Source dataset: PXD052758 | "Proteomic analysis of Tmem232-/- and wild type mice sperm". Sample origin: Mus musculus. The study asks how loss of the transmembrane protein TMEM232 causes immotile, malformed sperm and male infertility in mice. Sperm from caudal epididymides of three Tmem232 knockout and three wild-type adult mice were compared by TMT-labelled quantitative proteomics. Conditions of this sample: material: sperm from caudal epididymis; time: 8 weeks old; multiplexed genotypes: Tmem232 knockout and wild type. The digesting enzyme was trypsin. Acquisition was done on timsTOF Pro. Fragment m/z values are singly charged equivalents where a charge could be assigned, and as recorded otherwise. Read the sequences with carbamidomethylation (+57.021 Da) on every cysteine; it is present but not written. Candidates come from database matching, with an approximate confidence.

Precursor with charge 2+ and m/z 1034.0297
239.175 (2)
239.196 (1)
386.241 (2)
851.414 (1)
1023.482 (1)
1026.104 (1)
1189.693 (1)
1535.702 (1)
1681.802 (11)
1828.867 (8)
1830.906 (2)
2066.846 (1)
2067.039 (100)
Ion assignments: 851.414 y7 | 1023.482 y9 | 1681.802 y15 | 1828.867 y16 | 239.175 b2 | 386.241 b3 | 2067.039 precursor
Matches: {"(+26)-IVFPVDFVTGDKFDENAK": "40%"}